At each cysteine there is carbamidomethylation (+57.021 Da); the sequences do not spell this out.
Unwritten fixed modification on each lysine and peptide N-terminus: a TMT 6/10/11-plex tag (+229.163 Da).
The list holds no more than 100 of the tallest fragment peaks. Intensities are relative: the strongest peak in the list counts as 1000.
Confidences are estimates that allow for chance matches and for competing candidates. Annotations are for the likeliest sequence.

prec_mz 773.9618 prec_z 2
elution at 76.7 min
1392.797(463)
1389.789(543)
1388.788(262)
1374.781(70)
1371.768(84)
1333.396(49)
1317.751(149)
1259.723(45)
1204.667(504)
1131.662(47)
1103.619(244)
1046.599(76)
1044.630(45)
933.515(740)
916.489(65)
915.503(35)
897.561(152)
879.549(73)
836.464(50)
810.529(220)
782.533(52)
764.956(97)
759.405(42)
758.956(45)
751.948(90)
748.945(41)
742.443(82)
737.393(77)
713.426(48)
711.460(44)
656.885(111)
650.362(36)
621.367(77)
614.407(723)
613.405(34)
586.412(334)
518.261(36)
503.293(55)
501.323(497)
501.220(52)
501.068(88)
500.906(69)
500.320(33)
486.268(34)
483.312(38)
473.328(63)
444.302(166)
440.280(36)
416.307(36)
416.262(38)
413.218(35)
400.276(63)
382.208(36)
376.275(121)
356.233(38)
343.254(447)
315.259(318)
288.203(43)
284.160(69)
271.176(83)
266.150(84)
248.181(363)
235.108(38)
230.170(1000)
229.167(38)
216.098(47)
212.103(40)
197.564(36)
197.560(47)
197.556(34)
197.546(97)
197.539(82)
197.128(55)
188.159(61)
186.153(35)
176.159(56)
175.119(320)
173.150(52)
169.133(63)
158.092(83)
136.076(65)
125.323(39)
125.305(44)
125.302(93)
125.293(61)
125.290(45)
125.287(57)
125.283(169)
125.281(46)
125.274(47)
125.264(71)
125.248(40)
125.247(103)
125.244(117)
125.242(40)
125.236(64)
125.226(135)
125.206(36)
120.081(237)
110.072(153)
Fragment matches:
120.08,F immonium
158.09,y1-NH3
169.13,int PV-CO
175.12,y1
197.13,int PV
216.10,int SQ
230.17,cleaved tag
235.11,int SF
266.15,int PVS-H2O
271.18,y2-NH3
284.16,int PVS
288.20,y2
315.26,a1
343.25,b1
416.26,y3
416.31,a2
444.30,b2
473.33,a3
483.31,b3-H2O
486.27,y4-NH3
501.32,b3
503.29,y4
518.26,int PVSFS
586.41,a4
614.41,b4
650.36,y5
711.46,b5
737.39,y6
764.96,precursor-H2O 2+
782.53,a6
810.53,b6
836.46,y7
879.55,b7-H2O
897.56,b7
915.50,y8-H2O
916.49,y8-NH3
933.52,y8
1044.63,b8
1046.60,y9
1103.62,y10
1131.66,b9
1204.67,y11
1259.72,b10
Interpretation: LTGLPVSFSQLR
Chance of being right: 99%
Modified residues: only the fixed ones
Molecular formula: C68[13C]4H120N17[15N]O19
Precursor mass error: +0.6 ppm
Matched intensity: 59%
Bonds covered: 11 of 11
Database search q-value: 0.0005
Protein: Leucine rich repeat containing 59 (lrrc59, A0A8C5AGR3)
Stretches of unproven order: none

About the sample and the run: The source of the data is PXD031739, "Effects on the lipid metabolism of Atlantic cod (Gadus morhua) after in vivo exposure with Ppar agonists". Organism: Gadus morhua. The sample: material: liver. The proteins were cleaved with trypsin. Fragment spectra were generated by HCD and measured on Q Exactive.